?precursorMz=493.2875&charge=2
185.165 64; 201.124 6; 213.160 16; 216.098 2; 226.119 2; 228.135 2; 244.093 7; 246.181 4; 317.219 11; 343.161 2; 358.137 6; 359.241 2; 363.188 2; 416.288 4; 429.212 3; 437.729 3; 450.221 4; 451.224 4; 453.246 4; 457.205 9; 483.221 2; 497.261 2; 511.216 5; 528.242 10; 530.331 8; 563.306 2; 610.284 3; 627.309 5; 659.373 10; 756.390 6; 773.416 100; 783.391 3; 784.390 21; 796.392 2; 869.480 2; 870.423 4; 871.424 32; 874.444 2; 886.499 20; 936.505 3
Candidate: VINENVAVK (almost certain, 99%)
Cleavages seen: 7 of 8 | Protein match: Glucosidase 2 subunit alpha (ROT2, P38138) | Residues: 477-485 | Neutral mass: 984.560 Da
Ion assignments:
246.18 y2
317.22 y3
416.29 y4
530.33 y5
659.37 y6
773.42 y7
886.50 y8
213.16 b2
756.39 y7-NH3
869.48 y8-NH3
185.17 a2
216.10 internal-NE-CO
228.14 internal-IN
244.09 internal-NE
343.16 internal-ENV
358.14 internal-NEN
457.21 internal-NENV

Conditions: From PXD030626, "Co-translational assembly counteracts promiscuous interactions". Sampled organism(s): Saccharomyces cerevisiae. Conditions of this sample: material: affinity pull-down eluate. The protein sample was treated with trypsin for digestion. Source instrument: Orbitrap Fusion Lumos. Fragment m/z values are singly charged equivalents where a charge could be assigned, and as recorded otherwise.